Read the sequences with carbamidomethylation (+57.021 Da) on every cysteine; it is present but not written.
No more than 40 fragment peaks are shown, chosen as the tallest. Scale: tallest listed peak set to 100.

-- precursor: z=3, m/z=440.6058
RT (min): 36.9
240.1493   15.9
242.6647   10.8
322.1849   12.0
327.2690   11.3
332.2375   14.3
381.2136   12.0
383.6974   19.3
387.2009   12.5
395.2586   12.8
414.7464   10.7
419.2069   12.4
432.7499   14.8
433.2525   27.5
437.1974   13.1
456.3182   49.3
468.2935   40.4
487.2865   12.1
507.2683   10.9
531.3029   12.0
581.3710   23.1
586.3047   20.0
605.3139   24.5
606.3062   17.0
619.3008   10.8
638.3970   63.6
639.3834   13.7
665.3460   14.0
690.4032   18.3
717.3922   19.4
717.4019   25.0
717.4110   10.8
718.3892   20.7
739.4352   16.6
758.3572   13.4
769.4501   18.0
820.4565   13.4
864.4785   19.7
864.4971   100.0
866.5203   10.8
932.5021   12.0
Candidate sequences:
1) KITLPEGIHALK (highly likely, 90%)
Modifications: none
Calculated mass: 1318.7973 Da
Share of listed intensity explained: 41%
Backbone bonds with an ion: 4 of 11
Protein match: Aminopeptidase (NEF87_002582, A0ABY6HVA7)
Location: 497-508
Taxon: Candidatus Lokiarchaeum
Order taken from the database: K1-L4, P5-E6, H9-K12
Labelled peaks: 864.4971 = y8; 638.3970 = y6; 456.3182 = b4; 468.2935 = y4; 581.3710 = y5; 739.4352 = b7; 432.7499 = y8 2+; 322.1849 = int IHA; 531.3029 = y10-NH3 2+

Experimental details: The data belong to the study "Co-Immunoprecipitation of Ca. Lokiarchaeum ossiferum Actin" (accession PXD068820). The material is from Candidatus Lokiarchaeum ossiferum. Experimental condition: material: formaldehyde-crosslinked cell lysate; treatment: IgG beads (control); extract: immunoprecipitation, on-bead digest. Proteins were cut into peptides with trypsin. Tandem mass spectra were obtained on timsTOF HT.